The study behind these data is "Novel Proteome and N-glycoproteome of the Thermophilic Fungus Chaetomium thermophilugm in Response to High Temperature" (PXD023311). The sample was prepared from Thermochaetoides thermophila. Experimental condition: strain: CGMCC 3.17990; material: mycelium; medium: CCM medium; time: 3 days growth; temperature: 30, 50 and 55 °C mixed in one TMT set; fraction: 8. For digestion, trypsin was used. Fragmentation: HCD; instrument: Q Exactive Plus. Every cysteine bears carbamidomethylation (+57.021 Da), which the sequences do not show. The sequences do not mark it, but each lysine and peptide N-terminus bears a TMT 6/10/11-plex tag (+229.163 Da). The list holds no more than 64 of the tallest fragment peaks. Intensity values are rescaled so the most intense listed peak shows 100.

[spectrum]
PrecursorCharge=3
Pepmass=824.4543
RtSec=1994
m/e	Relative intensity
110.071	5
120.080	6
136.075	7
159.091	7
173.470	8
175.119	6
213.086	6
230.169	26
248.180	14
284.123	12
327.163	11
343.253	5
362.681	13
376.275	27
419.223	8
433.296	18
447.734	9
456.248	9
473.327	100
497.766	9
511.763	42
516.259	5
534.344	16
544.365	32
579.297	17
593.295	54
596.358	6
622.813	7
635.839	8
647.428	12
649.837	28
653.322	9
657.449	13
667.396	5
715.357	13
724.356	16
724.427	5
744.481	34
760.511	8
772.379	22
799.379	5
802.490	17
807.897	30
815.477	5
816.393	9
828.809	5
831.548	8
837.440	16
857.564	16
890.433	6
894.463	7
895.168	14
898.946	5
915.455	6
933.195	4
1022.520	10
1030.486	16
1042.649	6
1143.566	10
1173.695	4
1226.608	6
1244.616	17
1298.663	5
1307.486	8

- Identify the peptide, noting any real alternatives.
  DGNHALGQYLMNALSLAPK
Confidence in the match: almost certain
Runners-up: none close

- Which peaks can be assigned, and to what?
  110.07 [imm H], 136.08 [imm Y], 230.17 [cleaved tag], 327.16 [b4^2], 362.68 [b5^2], 376.28 [y1], 419.22 [b6^2], 447.73 [b7^2], 473.33 [y2], 511.76 [b8^2], 516.26 [b3], 544.37 [y3], 593.30 [b9^2], 649.84 [b10^2], 653.32 [b4], 657.45 [y4], 715.36 [b11^2], 724.36 [b5], 744.48 [y5], 772.38 [b12^2], 799.38 [b13-17^2], 807.90 [b13^2], 837.44 [b6], 857.56 [y6], 894.46 [b7], 898.95 [b15-18^2], 1022.52 [b8], 1042.65 [y8], 1173.70 [y9], 1298.66 [b10]

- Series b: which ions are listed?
  b3, b4, b5, b6, b7, b8, b9, b10, b11, b12 and b13.

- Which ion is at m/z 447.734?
  Peak m/z 447.734 -> b7^2: the first 7 residues (DGNHALG), charge 2+.

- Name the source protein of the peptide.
  Eukaryotic translation initiation factor 3 subunit F (CTHT_0051990, G0SDJ3, Chaetomium thermophilum), residues 249 to 267.